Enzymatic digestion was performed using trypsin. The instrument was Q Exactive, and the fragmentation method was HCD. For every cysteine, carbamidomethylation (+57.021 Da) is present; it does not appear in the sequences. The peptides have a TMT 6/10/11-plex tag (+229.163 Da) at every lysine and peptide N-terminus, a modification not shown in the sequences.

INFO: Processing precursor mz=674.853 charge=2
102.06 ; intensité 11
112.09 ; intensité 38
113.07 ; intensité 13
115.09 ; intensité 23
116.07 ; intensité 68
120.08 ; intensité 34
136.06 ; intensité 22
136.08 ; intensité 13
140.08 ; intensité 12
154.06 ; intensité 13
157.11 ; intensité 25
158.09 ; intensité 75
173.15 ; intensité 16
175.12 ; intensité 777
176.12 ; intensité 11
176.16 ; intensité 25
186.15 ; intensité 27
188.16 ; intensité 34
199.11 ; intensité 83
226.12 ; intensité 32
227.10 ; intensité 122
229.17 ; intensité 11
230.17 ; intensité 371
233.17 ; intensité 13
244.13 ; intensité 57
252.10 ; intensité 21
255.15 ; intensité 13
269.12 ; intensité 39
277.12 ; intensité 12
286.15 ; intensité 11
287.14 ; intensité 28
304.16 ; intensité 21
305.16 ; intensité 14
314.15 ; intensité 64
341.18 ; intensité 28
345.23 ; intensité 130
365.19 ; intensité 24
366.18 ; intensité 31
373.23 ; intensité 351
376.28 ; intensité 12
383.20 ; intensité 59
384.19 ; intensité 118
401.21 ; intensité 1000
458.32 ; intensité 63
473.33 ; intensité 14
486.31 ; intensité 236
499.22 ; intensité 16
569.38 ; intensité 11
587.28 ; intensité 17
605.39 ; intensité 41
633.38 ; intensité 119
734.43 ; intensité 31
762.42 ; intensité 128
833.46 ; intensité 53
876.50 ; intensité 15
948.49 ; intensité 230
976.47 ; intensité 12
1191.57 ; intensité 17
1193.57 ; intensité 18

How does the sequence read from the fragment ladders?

The precursor sits at m/z 674.853 with charge 2+, so the neutral mass is 1347.691 Da.

Take water plus a proton (19.018) as the start and read the y series from the C-terminus:
y1 175.12: +156.10 = R
y2 304.16: +129.04 = E
y3 401.21: +97.05 = P
y(n) 587.28: +186.07 = a gap, perhaps W, or A + D, or E + G
y(n) 976.47: +389.19 = unidentified residues
The last y ion falls 372.23 short of MH+, which corresponds to E(+14.02) with the terminal +229.16

The b series goes from the N-terminus, and its starting value is a proton (1.007):
b1 373.23: +372.22 = E(+14.02) with the terminal +229.16
b2 486.31: +113.08 = L/I
b3 633.38: +147.07 = F
b4 762.42: +129.04 = E
b5 833.46: +71.04 = A
b6 948.49: +115.03 = D
What is left from the last b ion to MH+ less water: 382.20 = unidentified residues

The matched peptide reads E(me)LFEADPER and has a calculated mass of 1347.687 Da. The mass differences alone cannot distinguish L from I.

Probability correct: 0.90
Labelled peaks:
175.12  y1
304.16  y2
401.21  y3
587.28  y5
976.47  y8
373.23  b1
486.31  b2
633.38  b3
762.42  b4
833.46  b5
948.49  b6
157.11  y1-H2O
158.09  y1-NH3
286.15  y2-H2O
287.14  y2-NH3
383.20  y3-H2O
384.19  y3-NH3
499.22  y4-NH3
345.23  a1
458.32  a2
605.39  a3
734.43  a4
199.11  internal-PE-CO
227.10  internal-PE
277.12  internal-FE
102.06  immonium E
112.09  immonium R-NH3
120.08  immonium F
230.17  tag ion